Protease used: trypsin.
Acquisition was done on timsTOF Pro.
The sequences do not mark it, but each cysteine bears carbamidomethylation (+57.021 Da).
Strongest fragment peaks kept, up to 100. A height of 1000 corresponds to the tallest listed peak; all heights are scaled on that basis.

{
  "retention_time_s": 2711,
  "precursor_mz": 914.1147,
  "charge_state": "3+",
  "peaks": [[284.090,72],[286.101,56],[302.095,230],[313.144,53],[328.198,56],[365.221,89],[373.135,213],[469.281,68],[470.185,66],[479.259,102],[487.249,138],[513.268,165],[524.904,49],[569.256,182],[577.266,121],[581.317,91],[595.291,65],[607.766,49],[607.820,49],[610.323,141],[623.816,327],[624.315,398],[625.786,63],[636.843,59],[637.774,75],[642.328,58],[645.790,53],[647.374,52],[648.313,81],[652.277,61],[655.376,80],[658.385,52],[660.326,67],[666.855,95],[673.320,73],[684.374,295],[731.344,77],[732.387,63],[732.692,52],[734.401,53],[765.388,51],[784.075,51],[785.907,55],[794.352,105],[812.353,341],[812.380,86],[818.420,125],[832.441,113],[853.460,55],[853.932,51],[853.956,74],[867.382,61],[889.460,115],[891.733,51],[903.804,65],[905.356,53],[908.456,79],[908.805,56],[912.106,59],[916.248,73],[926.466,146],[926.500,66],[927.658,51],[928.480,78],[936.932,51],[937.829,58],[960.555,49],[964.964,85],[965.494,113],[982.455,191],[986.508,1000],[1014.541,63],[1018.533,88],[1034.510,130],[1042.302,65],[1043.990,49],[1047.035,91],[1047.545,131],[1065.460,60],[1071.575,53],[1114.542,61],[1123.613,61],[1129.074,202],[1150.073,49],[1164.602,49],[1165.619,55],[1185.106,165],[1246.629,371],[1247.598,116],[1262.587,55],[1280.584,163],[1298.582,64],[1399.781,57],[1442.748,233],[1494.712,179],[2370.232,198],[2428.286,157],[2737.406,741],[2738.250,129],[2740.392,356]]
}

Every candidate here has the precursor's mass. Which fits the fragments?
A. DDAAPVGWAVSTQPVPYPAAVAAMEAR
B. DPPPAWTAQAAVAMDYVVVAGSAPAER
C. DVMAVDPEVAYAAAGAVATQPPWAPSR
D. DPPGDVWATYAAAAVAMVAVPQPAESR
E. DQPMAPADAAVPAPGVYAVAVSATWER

Best fit: A
Matches (b and y ions) = 17 for A, 0 for B, 0 for C, 0 for D and 1 for E.

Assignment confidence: high, 99%
Fragment annotation:
284.090,b3-H2O
302.095,b3
373.135,b4
470.185,b5
569.256,b6
577.266,y5
623.816,y12++
624.315,y12++ iso1
648.313,y6
785.907,y15++
794.352,b8-H2O
812.353,b8
818.420,y8
889.460,y9
908.456,parent-NH3+++
982.455,b10
986.508,y10
1246.629,y12
1280.584,b13-H2O
1298.582,b13
1442.748,y14
1494.712,b15